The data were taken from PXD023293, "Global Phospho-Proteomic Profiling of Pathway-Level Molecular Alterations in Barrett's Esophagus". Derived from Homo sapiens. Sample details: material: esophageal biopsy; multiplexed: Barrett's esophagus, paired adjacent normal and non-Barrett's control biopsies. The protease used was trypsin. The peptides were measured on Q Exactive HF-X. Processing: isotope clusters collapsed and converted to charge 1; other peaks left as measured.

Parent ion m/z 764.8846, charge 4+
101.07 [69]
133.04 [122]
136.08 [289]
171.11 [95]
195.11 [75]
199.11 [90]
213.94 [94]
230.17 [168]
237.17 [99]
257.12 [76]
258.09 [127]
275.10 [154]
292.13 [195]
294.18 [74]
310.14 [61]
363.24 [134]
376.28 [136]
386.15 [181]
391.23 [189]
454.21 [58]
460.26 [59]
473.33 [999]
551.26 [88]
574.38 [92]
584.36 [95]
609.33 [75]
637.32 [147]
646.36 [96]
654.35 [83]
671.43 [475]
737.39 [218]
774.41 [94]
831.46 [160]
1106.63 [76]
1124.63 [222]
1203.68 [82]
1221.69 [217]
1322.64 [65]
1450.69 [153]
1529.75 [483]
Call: [Acetyl]-SYQQQQC[Carbamidomethyl]K[TMT6plex]QPC[Carbamidomethyl]QPPPVC[Carbamidomethyl]PTPK[TMT6plex] (prob. 90%)
Mods: acetylation on the N-terminus, carbamidomethylation on C7, a TMT 6/10/11-plex tag on K8, carbamidomethylation on C11, carbamidomethylation on C17 and a TMT 6/10/11-plex tag on K21
Chemical formula: C126[13C]8H212N34[15N]2O39S3
Theoretical neutral mass: 3055.5084 Da
Intensity explained: 78%
Assigned peaks:
- Q immonium, 101.07
- C(cam) immonium, 133.04
- Y immonium, 136.08
- int(PT-CO), 171.11
- int(PP), 195.11
- int(PT), 199.11
- cleaved tag, 230.17
- y2++, 237.17
- int(QQ), 257.12
- int(PC[Carbamidomethyl]), 258.09
- b2-H2O+, 275.10
- int(YQ), 292.13
- int(PPV), 294.18
- y1+, 376.28
- int(QPC[Carbamidomethyl]), 386.15
- int(PPPV), 391.23
- int(PPVC[Carbamidomethyl]), 454.21
- y2+, 473.33
- int(PPPVC[Carbamidomethyl]), 551.26
- y3+, 574.38
- int(QC[Carbamidomethyl]K[TMT6plex]), 646.36
- y4+, 671.43
- int(QQC[Carbamidomethyl]K[TMT6plex]), 774.41
- y5+, 831.46
- y8-H2O+, 1106.63
- y8+, 1124.63
- y9-H2O+, 1203.68
- y9+, 1221.69
- b8+, 1322.64
- b9+, 1450.69